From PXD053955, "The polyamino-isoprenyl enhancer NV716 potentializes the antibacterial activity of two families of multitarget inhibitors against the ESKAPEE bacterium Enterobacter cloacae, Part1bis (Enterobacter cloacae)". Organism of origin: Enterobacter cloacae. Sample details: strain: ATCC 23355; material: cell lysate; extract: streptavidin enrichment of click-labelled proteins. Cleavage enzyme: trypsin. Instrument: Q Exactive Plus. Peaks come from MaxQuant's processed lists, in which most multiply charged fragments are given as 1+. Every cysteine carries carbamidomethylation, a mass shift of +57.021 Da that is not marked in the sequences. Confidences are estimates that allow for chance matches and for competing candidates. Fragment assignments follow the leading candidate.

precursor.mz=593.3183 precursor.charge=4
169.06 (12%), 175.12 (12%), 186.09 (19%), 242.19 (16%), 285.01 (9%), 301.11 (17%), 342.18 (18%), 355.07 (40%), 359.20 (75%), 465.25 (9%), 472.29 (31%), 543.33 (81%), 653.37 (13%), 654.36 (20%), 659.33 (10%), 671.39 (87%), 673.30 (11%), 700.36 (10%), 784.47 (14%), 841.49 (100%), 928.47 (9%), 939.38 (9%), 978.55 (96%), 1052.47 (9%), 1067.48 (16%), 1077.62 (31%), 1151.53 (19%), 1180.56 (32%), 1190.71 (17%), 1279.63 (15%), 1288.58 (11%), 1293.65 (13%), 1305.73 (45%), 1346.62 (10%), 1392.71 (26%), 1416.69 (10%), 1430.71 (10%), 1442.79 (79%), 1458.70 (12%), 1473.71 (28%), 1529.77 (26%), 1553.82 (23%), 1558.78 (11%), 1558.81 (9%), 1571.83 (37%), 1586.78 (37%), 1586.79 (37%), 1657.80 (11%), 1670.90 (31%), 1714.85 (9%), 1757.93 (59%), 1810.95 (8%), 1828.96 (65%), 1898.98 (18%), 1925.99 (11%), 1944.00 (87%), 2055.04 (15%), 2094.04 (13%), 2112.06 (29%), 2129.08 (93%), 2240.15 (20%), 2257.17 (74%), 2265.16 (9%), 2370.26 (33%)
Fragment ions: 175.12 y1 +R | 359.20 y3 +PS | 472.29 y4 +L | 543.33 y5 +A | 671.39 y6 +Q | 784.47 y7 +L | 841.49 y8 +G | 978.55 y9 +H | 1077.62 y10 +V | 1190.71 y11 +I | 1305.73 y12 +D | 653.37 y12^2+ | 1442.79 y13 +H | 1571.83 y14 +E | 1670.90 y15 +V | 1757.93 y16 +S | 1828.96 y17 +A | 1944.00 y18 +D | 2129.08 y20 +GQ | 2257.17 y21 +K | 242.19 b2 +LK | 700.36 b7 | 928.47 b9 +VE | 1180.56 b11 +HD | 1293.65 b12 +I | 1392.71 b13 +V | 1529.77 b14 +H | 1586.79 b15 +G | 1898.98 b18 +LQA | 342.18 y3-NH3 | 654.36 y6-NH3 | 1553.82 y14-H2O | 1810.95 y17-H2O | 1925.99 y18-H2O | 2055.04 y19-NH3 | 2112.06 y20-NH3 | 2240.15 y21-NH3 | 1558.81 a15 | 2370.26 precursor | 186.09 int GQ | 301.11 int GQD | 465.25 int HDIV
Possible peptides: {"LKGQDASVEHDIVHGLQALPSR": "99%"}
PTMs: none | Elemental formula: C102H168N32O33 | Calculated mass: 2369.2452 Da | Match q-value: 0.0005 | From protein: Glutamine--fructose-6-phosphate aminotransferase [isomerizing] (glmS, A0A7H8UBY8) | Organism: Enterobacter cloacae | Residues whose order the peaks leave open: G3-Q4, P20-S21